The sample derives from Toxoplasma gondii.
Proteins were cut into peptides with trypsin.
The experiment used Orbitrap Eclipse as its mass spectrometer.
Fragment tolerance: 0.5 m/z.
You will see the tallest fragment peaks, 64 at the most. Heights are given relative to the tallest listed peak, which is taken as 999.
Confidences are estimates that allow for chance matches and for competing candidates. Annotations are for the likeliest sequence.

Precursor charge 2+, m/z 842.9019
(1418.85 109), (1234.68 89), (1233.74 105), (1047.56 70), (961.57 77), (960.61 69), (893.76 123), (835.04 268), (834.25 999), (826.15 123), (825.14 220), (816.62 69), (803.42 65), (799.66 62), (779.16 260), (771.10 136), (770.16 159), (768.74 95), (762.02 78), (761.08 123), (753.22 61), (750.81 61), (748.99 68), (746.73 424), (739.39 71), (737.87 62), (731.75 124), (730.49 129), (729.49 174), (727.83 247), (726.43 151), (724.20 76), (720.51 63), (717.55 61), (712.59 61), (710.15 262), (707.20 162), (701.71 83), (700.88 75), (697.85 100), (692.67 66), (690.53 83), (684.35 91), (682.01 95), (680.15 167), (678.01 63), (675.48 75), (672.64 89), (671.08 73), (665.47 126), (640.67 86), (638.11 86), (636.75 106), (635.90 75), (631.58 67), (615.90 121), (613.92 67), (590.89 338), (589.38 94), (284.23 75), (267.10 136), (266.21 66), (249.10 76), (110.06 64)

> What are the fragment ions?
284.23 (y2), 589.38 (y5), 726.43 (y6), 960.61 (y8), 1047.56 (y9), 1233.74 (y11), 1418.85 (y13), 710.15 (y13^2+), 267.10 (b2), 266.21 (y2-18), 672.64 (y12-18^2+), 249.10 (b2-18), 834.25 (precursor-18^2+), 110.06 (Imm-H), 1234.68 (y11 M+1)

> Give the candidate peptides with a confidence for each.
EHGKGESPHHGTFHK (almost certain, 99%)

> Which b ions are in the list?
b2.